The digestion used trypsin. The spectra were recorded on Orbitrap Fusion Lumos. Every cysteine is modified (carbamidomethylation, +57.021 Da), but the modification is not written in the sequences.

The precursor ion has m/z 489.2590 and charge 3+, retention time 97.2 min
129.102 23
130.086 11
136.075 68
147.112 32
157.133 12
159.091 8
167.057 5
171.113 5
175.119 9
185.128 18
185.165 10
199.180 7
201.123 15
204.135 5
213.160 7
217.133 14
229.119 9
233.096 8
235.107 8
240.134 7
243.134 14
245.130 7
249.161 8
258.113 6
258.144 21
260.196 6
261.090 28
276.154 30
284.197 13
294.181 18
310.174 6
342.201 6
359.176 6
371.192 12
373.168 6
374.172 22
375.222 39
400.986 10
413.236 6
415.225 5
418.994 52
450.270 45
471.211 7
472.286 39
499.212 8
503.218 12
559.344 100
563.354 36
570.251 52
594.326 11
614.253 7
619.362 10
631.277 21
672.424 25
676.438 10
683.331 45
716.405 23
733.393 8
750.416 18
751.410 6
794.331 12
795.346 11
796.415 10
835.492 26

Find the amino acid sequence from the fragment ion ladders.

With a charge of 3+, the precursor at m/z 489.2590 amounts to 1464.755 Da as a neutral molecule.

y series read C-terminus first; origin at water plus a proton (19.018):
y1 147.112: +128.094 = K
y2 276.154: +129.042 = E
y3 375.222: +99.068 = V
y5 559.344: +184.122 = perhaps A + L/I (order unknown)
y6 672.424: +113.080 = L/I
y7 835.492: +163.068 = Y
What remains between the final y ion and the whole peptide (MH+)? 630.27 = residues not identified by this step

With a proton (1.007) as the starting point, the b ladder from the N-terminus reads:
b2 261.090: +260.083 = perhaps E + M (order unknown)
b3 374.172: +113.082 = L/I
b4 503.218: +129.046 = E
b5 631.277: +128.059 = Q
b6 794.331: +163.054 = Y

Sequence with mass gaps: [gap 260.083]LEQYL[gap 184.122]VEK. L stands for leucine or isoleucine, which have the same mass.

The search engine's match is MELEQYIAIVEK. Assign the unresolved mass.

260.083 = ME (calculated 260.083)
184.122 = AI (calculated 184.121)
Total: 1464.753 Da calculated, 1464.755 Da from the precursor.

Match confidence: 99%
Fragment annotation: 129.10 [y1-H2O], 130.09 [y1-NH3], 136.08 [imm Y], 147.11 [y1], 157.13 [int IA-CO], 185.13 [int IA], 185.17 [int IV-CO], 201.12 [int VE-CO], 213.16 [int IV], 229.12 [int VE], 233.10 [a2], 243.13 [int EL], 258.14 [y2-H2O], 261.09 [b2], 276.15 [y2], 284.20 [int AIV], 342.20 [int IVE], 371.19 [int LEQ], 374.17 [b3], 375.22 [y3], 413.24 [int AIVE], 503.22 [b4], 559.34 [y5], 594.33 [y10-H2O++], 614.25 [b5-NH3], 631.28 [b5], 672.42 [y6], 794.33 [b6], 835.49 [y7]